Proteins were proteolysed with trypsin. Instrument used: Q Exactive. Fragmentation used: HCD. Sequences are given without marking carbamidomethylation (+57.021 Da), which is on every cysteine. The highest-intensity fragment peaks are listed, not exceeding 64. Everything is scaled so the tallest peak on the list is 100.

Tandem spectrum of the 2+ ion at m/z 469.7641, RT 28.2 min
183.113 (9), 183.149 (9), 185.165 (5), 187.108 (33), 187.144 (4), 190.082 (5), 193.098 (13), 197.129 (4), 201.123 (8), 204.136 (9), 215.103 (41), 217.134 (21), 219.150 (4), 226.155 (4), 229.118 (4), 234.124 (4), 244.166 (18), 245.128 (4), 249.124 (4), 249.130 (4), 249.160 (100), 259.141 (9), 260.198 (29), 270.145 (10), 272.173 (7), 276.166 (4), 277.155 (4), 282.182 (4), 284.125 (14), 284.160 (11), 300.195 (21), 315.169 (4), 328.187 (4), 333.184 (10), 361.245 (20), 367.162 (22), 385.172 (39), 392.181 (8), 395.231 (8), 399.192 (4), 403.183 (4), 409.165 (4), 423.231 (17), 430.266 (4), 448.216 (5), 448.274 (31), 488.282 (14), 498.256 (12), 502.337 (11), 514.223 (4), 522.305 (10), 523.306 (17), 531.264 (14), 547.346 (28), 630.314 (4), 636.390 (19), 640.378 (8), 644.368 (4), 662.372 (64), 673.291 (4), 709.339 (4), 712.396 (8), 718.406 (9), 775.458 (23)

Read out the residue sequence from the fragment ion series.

Precursor at m/z 469.7641 and 2+, hence neutral mass 937.514 Da.

y ladder from the C-terminus, baseline water + proton = 19.018:
y2 260.198: +241.180 = a gap (could be K + L/I, in either order)
y3 361.245: +101.047 = T
y4 448.274: +87.029 = S
y5 547.346: +99.072 = V
y6 662.372: +115.026 = D
y7 775.458: +113.086 = L/I
Delta (MH+ - last y): 163.06 = Y

b ladder from the N-terminus, baseline proton = 1.007:
b2 277.155: +276.148 = a gap (could be L/I + Y, in either order)
b3 392.181: +115.026 = D

Together the steps give YLDVST<gap 241.180>, with each open stretch written as its mass. L stands for leucine or isoleucine, which have the same mass.

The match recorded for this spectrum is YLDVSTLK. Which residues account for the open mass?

- LK: calculated 241.179, observed 241.180
Peptide mass: 937.512 Da (calculated).

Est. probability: 99%
Peak identities: y2 at 260.198, y3 at 361.245, y4 at 448.274, y5 at 547.346, y6 at 662.372, y7 at 775.458, b2 at 277.155, b3 at 392.181, y4-H2O at 430.266, y6-H2O at 644.368, a2 at 249.160, int LDV at 328.187, int DVST at 403.183